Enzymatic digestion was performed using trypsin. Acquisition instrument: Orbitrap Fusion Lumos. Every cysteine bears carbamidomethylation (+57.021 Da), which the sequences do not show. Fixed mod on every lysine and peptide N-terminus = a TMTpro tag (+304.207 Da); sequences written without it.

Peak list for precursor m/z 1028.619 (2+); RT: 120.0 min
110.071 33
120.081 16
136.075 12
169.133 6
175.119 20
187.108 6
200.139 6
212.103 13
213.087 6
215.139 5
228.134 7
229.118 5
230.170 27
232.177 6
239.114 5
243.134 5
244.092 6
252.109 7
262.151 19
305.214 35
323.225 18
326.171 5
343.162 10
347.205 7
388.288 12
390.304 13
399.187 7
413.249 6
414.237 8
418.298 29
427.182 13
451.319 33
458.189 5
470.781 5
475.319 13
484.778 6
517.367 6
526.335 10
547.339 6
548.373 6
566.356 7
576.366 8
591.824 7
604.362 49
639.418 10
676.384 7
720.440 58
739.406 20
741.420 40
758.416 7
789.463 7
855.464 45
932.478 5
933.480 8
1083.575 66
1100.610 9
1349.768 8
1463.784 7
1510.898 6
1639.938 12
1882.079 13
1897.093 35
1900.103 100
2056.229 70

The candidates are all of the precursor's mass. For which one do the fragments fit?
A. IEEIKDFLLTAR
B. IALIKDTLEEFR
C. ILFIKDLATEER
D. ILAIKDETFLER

A.

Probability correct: 99%
Fragment assignments:
175.119	y1
347.205	y3
720.440	y6
418.298	b1
547.339	b2
676.384	b3
789.463	b4
390.304	a1
2056.229	parent
120.081	immonium F
305.214	tag ion